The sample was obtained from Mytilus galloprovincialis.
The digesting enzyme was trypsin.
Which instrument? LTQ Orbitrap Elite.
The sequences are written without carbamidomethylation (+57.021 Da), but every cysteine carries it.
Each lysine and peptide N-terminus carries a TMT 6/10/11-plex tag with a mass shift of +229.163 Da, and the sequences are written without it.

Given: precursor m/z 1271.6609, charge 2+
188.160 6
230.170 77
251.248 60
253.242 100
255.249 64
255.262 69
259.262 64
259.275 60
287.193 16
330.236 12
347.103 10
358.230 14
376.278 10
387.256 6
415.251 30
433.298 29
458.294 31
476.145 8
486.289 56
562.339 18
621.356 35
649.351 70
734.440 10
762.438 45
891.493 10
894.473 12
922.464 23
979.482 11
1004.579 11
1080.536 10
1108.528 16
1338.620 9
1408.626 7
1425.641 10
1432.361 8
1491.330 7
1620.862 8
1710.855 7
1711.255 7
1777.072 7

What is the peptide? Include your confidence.
GAGAYICGEETSLIESLEGK (almost certain)

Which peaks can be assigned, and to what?
whole tag = 230.170; b1 = 287.193; a2 = 330.236; int(CGE) = 347.103; b2 = 358.230; y1 = 376.278; a3 = 387.256; b3 = 415.251; y2 = 433.298; a4 = 458.294; int(CGEE) = 476.145; b4 = 486.289; y3 = 562.339; a5 = 621.356; b5 = 649.351; a6 = 734.440; b6 = 762.438; y6 = 891.493; a7 = 894.473; b7 = 922.464; b8 = 979.482; y7 = 1004.579; a9 = 1080.536; b9 = 1108.528; b11 = 1338.620; b12 = 1425.641; y13 = 1620.862

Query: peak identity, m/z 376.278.
It is y1 at m/z 376.278: the last residue (K), charge 1+.

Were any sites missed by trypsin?
Zero missed sites.